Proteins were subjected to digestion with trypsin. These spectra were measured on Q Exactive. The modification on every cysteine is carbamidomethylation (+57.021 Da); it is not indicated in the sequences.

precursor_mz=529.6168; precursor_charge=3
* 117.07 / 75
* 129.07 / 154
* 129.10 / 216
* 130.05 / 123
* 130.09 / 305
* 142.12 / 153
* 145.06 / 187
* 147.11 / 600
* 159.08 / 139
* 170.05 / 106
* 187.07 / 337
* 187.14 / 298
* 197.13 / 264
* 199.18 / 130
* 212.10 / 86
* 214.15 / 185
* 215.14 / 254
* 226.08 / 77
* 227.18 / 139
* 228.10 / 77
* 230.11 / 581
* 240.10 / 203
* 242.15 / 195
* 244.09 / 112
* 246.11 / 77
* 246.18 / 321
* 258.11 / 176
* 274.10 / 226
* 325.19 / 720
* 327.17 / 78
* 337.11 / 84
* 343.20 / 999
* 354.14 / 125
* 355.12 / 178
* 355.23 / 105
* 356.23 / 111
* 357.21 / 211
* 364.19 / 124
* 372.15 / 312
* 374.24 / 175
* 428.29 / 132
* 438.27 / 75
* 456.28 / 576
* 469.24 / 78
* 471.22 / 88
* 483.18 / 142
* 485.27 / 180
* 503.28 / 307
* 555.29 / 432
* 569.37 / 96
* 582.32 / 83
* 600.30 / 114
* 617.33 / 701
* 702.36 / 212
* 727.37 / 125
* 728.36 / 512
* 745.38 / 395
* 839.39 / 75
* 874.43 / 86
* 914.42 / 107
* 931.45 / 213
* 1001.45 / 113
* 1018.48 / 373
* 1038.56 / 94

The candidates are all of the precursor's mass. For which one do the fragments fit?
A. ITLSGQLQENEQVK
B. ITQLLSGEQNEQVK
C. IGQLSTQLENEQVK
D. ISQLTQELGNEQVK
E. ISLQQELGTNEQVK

Answer: B

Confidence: 0.99
Marked peaks: 343.20 [b(3)]; 325.19 [b(3)-H2O]; 617.33 [y(5)]; 147.11 [y(1)]; 230.11 [int(TQ)]; 456.28 [b(4)]; 728.36 [y(6)-NH3]; 745.38 [y(6)]; 1018.48 [y(9)]; 187.07 [int(GE)]; 246.18 [y(2)]; 372.15 [int(EQN)]; 503.28 [y(4)]; 130.09 [y(1)-NH3]; 187.14 [a(2)]; 197.13 [b(2)-H2O]; 215.14 [b(2)]; 274.10 [int(SGE)]; 129.10 [y(1)-H2O]; 931.45 [y(8)]; 357.21 [y(3)-NH3]; 240.10 [int(EQ-H2O)]; 242.15 [int(QL)]; 145.06 [int(SG)]; 214.15 [int(QL-CO)]; 485.27 [y(4)-H2O]; 258.11 [int(EQ)]; 374.24 [y(3)]; 159.08 [int(GE-CO)]; 227.18 [int(LL)]; 428.29 [a(4)]; 199.18 [int(LL-CO)]; 354.14 [int(EQN-H2O)]; 727.37 [y(6)-H2O]; 364.19 [y(6)-H2O++]; 600.30 [y(5)-NH3]; 1001.45 [y(9)-NH3]; 244.09 [int(NE)]; 356.23 [y(3)-H2O]; 914.42 [y(8)-NH3]; 355.23 [int(QLL)]; 569.37 [b(5)]; 471.22 [int(NEQV)]; 212.10 [int(TQ-H2O)]; 874.43 [y(7)]; 226.08 [int(NE-H2O)]; 438.27 [b(4)-H2O]; 117.07 [int(SG-CO)]